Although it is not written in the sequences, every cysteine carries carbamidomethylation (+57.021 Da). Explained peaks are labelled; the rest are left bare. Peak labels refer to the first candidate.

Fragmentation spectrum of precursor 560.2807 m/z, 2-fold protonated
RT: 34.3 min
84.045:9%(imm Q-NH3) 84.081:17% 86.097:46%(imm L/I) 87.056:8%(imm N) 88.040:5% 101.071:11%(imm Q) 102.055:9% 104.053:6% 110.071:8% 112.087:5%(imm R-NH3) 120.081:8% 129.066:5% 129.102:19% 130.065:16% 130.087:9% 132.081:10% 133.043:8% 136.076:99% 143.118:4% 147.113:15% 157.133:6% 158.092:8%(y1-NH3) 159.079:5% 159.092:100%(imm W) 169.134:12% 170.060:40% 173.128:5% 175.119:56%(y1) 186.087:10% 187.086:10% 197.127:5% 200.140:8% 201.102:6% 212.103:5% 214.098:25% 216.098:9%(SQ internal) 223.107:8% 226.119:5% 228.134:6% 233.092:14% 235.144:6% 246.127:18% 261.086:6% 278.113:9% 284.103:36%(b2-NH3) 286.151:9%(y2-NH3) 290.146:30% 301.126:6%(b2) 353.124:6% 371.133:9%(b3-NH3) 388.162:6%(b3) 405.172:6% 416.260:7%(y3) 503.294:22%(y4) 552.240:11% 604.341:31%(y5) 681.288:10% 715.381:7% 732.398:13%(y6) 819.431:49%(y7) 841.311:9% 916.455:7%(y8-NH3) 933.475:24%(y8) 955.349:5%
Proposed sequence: WNSQTSIQR (prob. 0.99)
Calculated monoisotopic mass: 1118.5469 Da
Matched intensity: 47%
Bond coverage: 7 of 8
Neutral mass: 1118.547 Da
Residues whose order the peaks leave open: I7-Q8

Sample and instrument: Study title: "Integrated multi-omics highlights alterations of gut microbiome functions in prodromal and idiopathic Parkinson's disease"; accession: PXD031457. Multi-omics study (metagenomics, metatranscriptomics, metabolomics and metaproteomics) of fecal microbiomes from people with Parkinson's disease, people with idiopathic REM sleep behaviour disorder (a prodrome of Parkinson's disease) and healthy controls. These runs are label-free metaproteomics of stool samples, aimed at functional differences of the gut microbiome between the groups. Experimental condition: organism: human gut metagenome; material: feces. Digested with trypsin. The instrument was Q Exactive HF.